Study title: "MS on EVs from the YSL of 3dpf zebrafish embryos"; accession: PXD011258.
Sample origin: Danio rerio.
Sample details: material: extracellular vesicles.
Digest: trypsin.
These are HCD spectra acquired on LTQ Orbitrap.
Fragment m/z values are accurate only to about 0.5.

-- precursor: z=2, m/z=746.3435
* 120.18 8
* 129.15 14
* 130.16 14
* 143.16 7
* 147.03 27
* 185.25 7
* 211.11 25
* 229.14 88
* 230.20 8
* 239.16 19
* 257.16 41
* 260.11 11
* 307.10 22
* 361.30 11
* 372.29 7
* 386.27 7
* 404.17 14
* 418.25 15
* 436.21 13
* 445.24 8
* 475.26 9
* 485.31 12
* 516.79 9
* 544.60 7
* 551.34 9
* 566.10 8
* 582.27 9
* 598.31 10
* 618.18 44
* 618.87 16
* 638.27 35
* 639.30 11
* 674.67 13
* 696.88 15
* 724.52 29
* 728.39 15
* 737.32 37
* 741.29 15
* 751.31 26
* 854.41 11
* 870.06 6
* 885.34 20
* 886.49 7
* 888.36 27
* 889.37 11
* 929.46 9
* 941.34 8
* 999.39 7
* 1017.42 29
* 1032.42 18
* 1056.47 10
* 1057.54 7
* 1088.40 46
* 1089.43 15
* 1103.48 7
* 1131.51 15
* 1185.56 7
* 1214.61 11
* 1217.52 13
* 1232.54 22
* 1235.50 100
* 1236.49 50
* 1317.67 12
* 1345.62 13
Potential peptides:
  [+42.0106]-TIFAEHISDEC[+57.0215]K	75%
Neutral mass: 1490.672 Da
Interpreted peaks: 147.03 = y1, 307.10 = y2, 436.21 = y3, 638.27 = y5, 751.31 = y6, 888.36 = y7, 1017.42 = y8, 1088.40 = y9, 544.60 = y9^2, 1235.50 = y10, 618.18 = y10^2, 257.16 = b2, 404.17 = b3, 475.26 = b4, 741.29 = b6, 854.41 = b7, 941.34 = b8, 1056.47 = b9, 1185.56 = b10, 1345.62 = b11, 129.15 = y1-H2O, 999.39 = y8-H2O, 1217.52 = y10-H2O, 239.16 = b2-H2O, 386.27 = b3-H2O, 229.14 = a2, 737.32 = prec-H2O^2, 120.18 = Imm-F, 639.30 = y5+i, 889.37 = y7+i, 1057.54 = b9+i, 1089.43 = y9+i, 1236.49 = y10+i